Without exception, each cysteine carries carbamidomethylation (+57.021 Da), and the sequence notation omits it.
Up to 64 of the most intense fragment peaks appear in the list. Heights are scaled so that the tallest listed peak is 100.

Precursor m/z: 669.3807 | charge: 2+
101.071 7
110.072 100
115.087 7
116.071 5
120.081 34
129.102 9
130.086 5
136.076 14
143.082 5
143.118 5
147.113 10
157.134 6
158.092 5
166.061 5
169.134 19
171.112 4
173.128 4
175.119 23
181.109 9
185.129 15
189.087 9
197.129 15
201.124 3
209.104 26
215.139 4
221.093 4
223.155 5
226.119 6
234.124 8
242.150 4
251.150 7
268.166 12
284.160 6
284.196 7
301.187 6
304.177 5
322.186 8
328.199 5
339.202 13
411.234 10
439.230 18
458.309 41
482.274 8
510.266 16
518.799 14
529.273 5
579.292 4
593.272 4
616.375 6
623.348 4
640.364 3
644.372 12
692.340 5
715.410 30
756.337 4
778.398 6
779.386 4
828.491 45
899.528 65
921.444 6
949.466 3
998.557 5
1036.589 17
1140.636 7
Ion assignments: [(175.119, "y1 +R"), (458.309, "y4 +LGL"), (644.372, "y6 +AD"), (715.410, "y7 +A"), (828.491, "y8 +L"), (899.528, "y9 +A"), (1036.589, "y10 +H"), (518.799, "y10++"), (189.087, "b2 +ST"), (439.230, "b4 +IH"), (510.266, "b5 +A"), (623.348, "b6 +L"), (158.092, "y1-NH3"), (328.199, "y3-NH3"), (284.160, "b3-H2O"), (411.234, "a4"), (482.274, "a5"), (115.087, "internal-AA-CO"), (143.082, "internal-AA"), (143.118, "internal-LG-CO"), (157.134, "internal-AL-CO"), (171.112, "internal-LG"), (181.109, "internal-HA-CO"), (185.129, "internal-AL"), (197.129, "internal-TI-H2O"), (209.104, "internal-HA"), (215.139, "internal-TI"), (223.155, "internal-IH-CO"), (251.150, "internal-IH"), (284.196, "internal-LGL"), (322.186, "internal-IHA"), (110.072, "immonium H")]
Proposed sequence: STIHALAADLGLR (very high)
Mods: none
Precursor error: +0.4 ppm
Explained intensity: 70%
Bond coverage: 8 of 12
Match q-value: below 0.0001
From protein: Branched-chain-amino-acid aminotransferase (ilvE, A0ABR4RBG7)
Location: 223-235
Organism: Bordetella bronchiseptica

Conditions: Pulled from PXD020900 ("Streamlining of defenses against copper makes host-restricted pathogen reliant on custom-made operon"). Origin (species): Bordetella bronchiseptica. Sample conditions: material: cells; medium: Stainer-Scholte medium. Cleaved with trypsin. These spectra were measured on Q Exactive.